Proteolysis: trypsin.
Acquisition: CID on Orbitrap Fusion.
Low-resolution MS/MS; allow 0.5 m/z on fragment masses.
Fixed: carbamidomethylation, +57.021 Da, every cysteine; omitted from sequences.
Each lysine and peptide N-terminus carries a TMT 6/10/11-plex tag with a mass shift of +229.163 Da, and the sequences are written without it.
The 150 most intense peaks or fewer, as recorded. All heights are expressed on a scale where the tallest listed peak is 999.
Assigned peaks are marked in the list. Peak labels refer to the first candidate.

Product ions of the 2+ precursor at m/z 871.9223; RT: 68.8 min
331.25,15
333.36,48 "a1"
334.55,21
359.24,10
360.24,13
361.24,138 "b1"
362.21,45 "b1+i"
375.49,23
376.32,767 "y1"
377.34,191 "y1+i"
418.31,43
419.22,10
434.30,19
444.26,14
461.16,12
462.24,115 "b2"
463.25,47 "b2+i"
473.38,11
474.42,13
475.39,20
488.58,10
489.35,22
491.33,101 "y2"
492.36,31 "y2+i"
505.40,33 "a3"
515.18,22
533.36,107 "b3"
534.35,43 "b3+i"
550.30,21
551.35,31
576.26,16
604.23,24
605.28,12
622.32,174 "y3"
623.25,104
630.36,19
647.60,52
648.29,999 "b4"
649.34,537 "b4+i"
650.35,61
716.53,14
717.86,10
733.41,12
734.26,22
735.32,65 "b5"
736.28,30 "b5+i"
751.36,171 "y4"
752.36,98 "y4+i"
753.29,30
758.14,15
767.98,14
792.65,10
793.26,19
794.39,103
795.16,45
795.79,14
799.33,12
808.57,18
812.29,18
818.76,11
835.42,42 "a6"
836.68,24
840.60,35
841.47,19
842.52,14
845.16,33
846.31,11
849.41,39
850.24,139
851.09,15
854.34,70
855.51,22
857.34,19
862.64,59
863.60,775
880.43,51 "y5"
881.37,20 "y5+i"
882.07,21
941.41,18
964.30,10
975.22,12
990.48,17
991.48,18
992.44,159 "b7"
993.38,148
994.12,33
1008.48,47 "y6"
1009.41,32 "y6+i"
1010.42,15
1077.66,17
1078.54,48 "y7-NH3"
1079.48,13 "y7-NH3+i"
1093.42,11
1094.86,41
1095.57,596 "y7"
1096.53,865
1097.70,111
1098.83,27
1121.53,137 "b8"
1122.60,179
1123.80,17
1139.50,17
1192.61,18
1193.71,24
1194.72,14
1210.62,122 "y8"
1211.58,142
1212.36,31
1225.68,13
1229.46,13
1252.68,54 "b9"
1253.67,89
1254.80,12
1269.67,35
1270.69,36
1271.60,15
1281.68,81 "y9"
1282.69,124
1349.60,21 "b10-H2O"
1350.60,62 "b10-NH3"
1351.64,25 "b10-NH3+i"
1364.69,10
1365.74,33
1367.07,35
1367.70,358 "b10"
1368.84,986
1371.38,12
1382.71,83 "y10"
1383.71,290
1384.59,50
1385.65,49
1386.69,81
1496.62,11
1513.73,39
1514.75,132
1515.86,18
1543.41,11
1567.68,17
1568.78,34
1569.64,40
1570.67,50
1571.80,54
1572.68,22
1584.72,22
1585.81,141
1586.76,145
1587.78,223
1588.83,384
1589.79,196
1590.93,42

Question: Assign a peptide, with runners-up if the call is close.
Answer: MTADSQEEMDK, probability 99%